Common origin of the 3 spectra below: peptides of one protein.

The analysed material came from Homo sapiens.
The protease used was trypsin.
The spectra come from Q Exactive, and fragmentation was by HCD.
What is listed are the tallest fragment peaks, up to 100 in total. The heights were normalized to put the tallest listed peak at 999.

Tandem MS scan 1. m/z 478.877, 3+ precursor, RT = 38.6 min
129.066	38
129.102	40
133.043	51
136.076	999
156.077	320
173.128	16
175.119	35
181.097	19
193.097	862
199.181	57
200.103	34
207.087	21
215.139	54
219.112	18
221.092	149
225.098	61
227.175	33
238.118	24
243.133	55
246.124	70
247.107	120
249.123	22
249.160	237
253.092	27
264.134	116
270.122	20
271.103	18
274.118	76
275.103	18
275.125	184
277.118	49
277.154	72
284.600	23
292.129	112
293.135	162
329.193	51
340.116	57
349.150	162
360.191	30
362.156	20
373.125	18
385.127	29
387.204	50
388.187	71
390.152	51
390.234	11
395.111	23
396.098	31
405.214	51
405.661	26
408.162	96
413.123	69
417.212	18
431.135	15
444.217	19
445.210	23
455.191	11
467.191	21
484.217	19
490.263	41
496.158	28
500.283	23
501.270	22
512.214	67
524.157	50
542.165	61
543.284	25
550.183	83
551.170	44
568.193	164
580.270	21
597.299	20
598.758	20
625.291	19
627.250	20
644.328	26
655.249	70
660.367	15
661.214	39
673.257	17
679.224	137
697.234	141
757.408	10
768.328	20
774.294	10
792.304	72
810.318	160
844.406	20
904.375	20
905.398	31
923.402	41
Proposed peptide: GYQYILEC(+57.02)DHH
Conf.: confident
Other possibilities: none found
Identified fragments: 133.043 = immonium C(cam) | 136.076 = immonium Y | 156.077 = y1 | 193.097 = a2 | 199.181 = int IL-CO | 215.139 = int LE-CO | 221.092 = b2 | 225.098 = int DH-CO | 227.175 = int IL | 243.133 = int LE | 249.160 = int YI-CO | 253.092 = int DH | 264.134 = int YQ-CO | 275.125 = y2-H2O | 277.154 = int YI | 284.600 = y4^2 | 292.129 = int YQ | 293.135 = y2 | 340.116 = y5-H2O^2 | 349.150 = b3 | 390.152 = y3-H2O | 405.214 = int QYI | 405.661 = y6^2 | 408.162 = y3 | 413.123 = int C(+57.02)DH | 455.191 = int YQY | 484.217 = a4 | 512.214 = b4 | 542.165 = int EC(+57.02)DH | 550.183 = y4-H2O | 568.193 = y4 | 597.299 = a5 | 598.758 = y9-H2O^2 | 625.291 = b5 | 679.224 = y5-H2O | 697.234 = y5 | 792.304 = y6-H2O | 810.318 = y6 | 905.398 = y7-H2O | 923.402 = y7

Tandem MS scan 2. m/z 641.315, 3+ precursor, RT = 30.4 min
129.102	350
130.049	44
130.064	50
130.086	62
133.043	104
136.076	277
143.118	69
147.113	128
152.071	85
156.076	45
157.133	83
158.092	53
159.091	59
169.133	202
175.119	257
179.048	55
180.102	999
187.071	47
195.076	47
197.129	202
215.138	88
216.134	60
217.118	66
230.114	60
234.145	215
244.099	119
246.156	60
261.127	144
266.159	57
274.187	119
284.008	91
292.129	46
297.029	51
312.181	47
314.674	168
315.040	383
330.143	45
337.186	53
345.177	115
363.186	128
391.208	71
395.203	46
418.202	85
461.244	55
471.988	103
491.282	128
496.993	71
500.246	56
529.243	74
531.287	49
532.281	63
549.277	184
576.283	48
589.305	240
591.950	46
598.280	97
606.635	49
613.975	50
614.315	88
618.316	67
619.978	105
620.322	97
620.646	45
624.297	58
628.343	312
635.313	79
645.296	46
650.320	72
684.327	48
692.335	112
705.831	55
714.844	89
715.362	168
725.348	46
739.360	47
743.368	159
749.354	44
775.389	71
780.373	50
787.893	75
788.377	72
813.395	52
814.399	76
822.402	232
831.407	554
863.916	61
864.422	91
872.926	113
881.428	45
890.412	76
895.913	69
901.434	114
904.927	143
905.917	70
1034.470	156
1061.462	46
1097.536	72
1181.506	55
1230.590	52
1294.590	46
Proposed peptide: LM(+15.99)SFRPIC(+57.02)SAN(+0.98)HKESK
Conf.: confident
Other possibilities: none found
Identified fragments: 129.102 = y1-H2O | 130.086 = y1-NH3 | 133.043 = immonium C(cam) | 147.113 = y1 | 197.129 = b2-CH4SO | 216.134 = y2-H2O | 217.118 = y2-NH3 | 234.145 = y2 | 261.127 = b2 | 314.674 = y5^2 | 345.177 = y3-H2O | 363.186 = y3 | 391.208 = int SFR | 395.203 = int HKE | 491.282 = y4 | 529.243 = int PIC(+57.02)SA | 619.978 = p-CH4SO^3 | 628.343 = y5 | 635.313 = p-H2O^3 | 725.348 = y6-H2O | 743.368 = y6 | 780.373 = b13^2 | 787.893 = y13^2 | 814.399 = y7 | 822.402 = y14-H2O^2 | 831.407 = y14^2 | 872.926 = y15-CH4SO^2 | 895.913 = y15-H2O^2 | 901.434 = y8 | 904.927 = y15^2 | 1061.462 = y9 | 1230.590 = b11-CH4SO | 1294.590 = b11

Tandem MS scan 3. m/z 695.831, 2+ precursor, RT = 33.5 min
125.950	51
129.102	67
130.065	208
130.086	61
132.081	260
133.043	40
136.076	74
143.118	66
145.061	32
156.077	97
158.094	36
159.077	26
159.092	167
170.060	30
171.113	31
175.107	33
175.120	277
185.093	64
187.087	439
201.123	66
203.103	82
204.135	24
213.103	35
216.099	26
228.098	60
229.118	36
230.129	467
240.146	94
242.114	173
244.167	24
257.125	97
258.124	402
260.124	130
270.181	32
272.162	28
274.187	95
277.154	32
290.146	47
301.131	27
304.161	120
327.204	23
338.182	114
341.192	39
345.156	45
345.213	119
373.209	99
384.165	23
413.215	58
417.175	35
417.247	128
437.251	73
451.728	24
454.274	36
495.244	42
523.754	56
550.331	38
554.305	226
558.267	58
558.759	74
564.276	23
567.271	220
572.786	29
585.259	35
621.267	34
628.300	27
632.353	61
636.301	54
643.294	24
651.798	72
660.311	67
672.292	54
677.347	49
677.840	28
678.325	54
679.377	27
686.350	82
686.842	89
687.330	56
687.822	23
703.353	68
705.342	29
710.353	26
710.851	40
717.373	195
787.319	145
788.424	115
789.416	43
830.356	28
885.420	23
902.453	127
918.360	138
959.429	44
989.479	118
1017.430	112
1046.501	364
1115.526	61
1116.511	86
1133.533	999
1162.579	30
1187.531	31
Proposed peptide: AWSGSNAYHIER
Conf.: confident
Other possibilities: none found
Identified fragments: 136.076 = immonium Y | 145.061 = int SG | 158.094 = y1-NH3 | 159.092 = immonium W | 175.120 = y1 | 230.129 = a2 | 258.124 = b2 | 301.131 = int YH | 304.161 = y2 | 345.156 = b3 | 384.165 = b4-H2O | 417.247 = y3 | 451.728 = y7^2 | 495.244 = y8^2 | 523.754 = y9^2 | 554.305 = y4 | 558.267 = y10-H2O^2 | 558.759 = y10-NH3^2 | 567.271 = y10^2 | 651.798 = y11-NH3^2 | 660.311 = y11^2 | 717.373 = y5 | 885.420 = y7-NH3 | 902.453 = y7 | 989.479 = y8 | 1046.501 = y9 | 1115.526 = y10-H2O | 1116.511 = y10-NH3 | 1133.533 = y10

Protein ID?
Beta-crystallin A3 (CRYBA1, P05813).

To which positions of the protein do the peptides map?
AWSGSNAYHIER (98-109), LMSFRPICSANHKESK (110-125), GYQYILECDHH (178-188).

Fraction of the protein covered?
39 of its 215 residues (18%).